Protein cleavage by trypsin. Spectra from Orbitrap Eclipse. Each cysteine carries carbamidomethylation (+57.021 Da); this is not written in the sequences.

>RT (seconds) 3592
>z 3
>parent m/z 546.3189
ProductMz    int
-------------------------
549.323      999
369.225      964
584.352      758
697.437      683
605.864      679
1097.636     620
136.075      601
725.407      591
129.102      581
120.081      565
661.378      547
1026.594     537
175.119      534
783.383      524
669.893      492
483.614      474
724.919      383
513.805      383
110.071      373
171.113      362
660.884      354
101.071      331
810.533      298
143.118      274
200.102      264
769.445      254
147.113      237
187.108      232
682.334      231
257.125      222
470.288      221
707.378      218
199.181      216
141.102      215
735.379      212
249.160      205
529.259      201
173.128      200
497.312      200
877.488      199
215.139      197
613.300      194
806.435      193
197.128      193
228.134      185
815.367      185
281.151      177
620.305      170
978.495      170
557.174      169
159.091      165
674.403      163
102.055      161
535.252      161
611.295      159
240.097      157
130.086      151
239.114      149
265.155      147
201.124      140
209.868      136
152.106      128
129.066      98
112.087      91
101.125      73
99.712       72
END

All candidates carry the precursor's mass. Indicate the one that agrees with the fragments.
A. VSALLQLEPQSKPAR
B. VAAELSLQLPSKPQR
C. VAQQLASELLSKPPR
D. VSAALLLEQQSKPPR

VAQQLASELLSKPPR, option C. How many b and y ions match? 3 for A, 3 for B, 16 for C and 7 for D.

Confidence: very high, 99%
Ion assignments: 175.119: y1, 369.225: y3, 497.312: y4, 249.160: y4^2, 584.352: y5, 697.437: y6, 810.533: y7, 470.288: y8^2, 1026.594: y9, 513.805: y9^2, 1097.636: y10, 549.323: y10^2, 605.864: y11^2, 669.893: y12^2, 769.445: y14^2, 171.113: b2, 660.884: y12-H2O^2, 661.378: y12-NH3^2, 724.919: y13-H2O^2, 725.407: y13-NH3^2, 143.118: a2, 173.128: int LS-CO, 200.102: int AQ, 201.124: int LS, 257.125: int QQ, 101.071: imm. Q, 102.055: imm. E, 112.087: imm. R-NH3